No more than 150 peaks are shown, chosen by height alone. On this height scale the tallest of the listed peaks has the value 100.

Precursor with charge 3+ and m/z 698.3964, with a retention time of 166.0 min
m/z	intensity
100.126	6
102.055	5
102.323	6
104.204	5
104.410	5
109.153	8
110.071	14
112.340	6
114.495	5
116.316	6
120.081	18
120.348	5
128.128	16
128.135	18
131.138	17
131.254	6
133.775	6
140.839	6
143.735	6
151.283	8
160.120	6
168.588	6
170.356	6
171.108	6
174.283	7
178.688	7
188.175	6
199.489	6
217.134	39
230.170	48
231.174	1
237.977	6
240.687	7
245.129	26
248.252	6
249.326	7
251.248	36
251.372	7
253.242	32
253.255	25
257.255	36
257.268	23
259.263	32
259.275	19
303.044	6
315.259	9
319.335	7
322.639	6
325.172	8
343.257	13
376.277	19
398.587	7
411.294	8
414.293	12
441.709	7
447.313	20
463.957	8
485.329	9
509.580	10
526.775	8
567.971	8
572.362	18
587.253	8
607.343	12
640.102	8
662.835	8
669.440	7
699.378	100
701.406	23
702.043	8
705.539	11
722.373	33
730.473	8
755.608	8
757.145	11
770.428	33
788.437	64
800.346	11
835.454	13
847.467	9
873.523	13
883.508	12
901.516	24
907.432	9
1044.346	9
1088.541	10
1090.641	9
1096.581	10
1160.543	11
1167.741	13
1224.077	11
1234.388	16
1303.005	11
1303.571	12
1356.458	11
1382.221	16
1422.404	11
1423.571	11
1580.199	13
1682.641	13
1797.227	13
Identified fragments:
| m/z | ion |
|---|---|
| 788.437 | b6 |
| 230.170 | tag ion |
| 770.428 | b6-18 |
| 722.373 | y4 |
| 901.516 | b7 |
| 701.406 | b5 |
| 447.313 | y2 |
| 376.277 | y1 |
| 572.362 | b4 |
| 128.135 | reporter |
| 120.081 | imm(F) |
| 131.138 | reporter |
| 128.128 | reporter |
| 343.257 | b1 |
| 873.523 | a7 |
| 835.454 | y5 |
| 414.293 | b2 |
| 883.508 | b7-18 |
| 607.343 | y3 |
| 315.259 | a1 |
| 485.329 | b3 |
| 102.055 | imm(E) |
| 231.174 | tag ion M+1 |
What it could be:
  (+229.16)-IAASESLPFLIDC(+57.02)AK(+229.16) (0.99)
Elemental formula: C89[13C]8H159N19[15N]2O27S
Calculated mass: 2092.1644 Da
Precursor error: +1.4 ppm
Backbone bonds with an ion: 12 of 14
Taxon: Mytilus galloprovincialis
Measured neutral mass: 2092.167 Da

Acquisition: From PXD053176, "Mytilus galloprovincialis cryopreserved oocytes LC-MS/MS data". Organism: Mytilus galloprovincialis. Conditions of this sample: material: oocytes; multiplexed conditions: seawater control, DMSO 1.5 M, ethylene glycol 1.5 M, each cryoprotectant with flash freezing or monitored slow freezing; fraction: 6. Proteolytic enzyme: trypsin. Acquired on LTQ Orbitrap Elite.